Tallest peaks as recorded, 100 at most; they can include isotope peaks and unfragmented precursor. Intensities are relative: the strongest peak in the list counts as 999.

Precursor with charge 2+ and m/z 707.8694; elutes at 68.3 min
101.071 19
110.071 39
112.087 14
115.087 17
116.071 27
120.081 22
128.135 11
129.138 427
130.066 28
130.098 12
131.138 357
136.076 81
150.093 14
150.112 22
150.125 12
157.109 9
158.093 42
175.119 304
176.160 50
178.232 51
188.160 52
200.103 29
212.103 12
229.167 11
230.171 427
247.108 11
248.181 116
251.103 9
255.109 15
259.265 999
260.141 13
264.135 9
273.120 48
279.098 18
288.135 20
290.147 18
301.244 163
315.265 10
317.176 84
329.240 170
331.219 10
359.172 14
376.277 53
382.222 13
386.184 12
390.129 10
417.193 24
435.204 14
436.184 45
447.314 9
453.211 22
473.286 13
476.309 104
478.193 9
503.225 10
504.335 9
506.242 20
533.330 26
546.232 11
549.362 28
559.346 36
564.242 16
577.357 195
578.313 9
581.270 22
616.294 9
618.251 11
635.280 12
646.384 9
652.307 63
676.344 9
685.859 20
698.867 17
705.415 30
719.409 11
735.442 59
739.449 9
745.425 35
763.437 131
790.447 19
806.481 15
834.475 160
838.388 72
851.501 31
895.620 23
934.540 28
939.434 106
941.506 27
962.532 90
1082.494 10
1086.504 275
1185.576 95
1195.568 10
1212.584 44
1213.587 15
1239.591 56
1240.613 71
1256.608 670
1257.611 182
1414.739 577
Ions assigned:
* 101.071 = immonium Q
* 112.087 = immonium R-NH3
* 120.081 = immonium F
* 128.135 = tag reporter
* 129.138 = tag reporter
* 131.138 = tag reporter
* 136.076 = immonium Y
* 157.109 = y1-H2O
* 158.093 = y1-NH3
* 175.119 = y1
* 230.171 = cleaved tag
* 273.120 = y2-NH3
* 290.147 = y2
* 301.244 = a1
* 329.240 = b1
* 359.172 = int. TWA
* 386.184 = int. WAQ
* 435.204 = y3-H2O
* 436.184 = y3-NH3
* 453.211 = y3
* 476.309 = b2
* 478.193 = int. AQYD
* 506.242 = int. FTWA
* 549.362 = a3
* 559.346 = b3-H2O
* 564.242 = y4-NH3
* 577.357 = b3
* 581.270 = y4
* 635.280 = y5-NH3
* 652.307 = y5
* 698.867 = prec-H2O++
* 735.442 = a4
* 745.425 = b4-H2O
* 763.437 = b4
* 806.481 = a5
* 834.475 = b5
* 838.388 = y6
* 934.540 = a6
* 939.434 = y7
* 962.532 = b6
* 1086.504 = y8
* 1240.613 = b8
* 1414.739 = prec
Best candidate: (tmt)-VFTWAQYDR
ID confidence: 99%
Mass error: -0.1 ppm; Share of listed intensity explained: 58%; Backbone bonds with an ion: 8 of 8; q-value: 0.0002; From protein: Isocitrate dehydrogenase [NADP] (icd, P39126); Location: 248-256; Species: Bacillus subtilis; Neutral mass: 1413.724 Da

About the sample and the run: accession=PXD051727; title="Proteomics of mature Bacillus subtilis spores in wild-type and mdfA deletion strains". The biological source of the sample is Bacillus subtilis PY79. Experimental condition: strain: PY79; material: mature spores; extract: high pH reversed-phase peptide fraction; fraction: 7. Peptides were generated by digestion with trypsin. Data acquired on Orbitrap Fusion.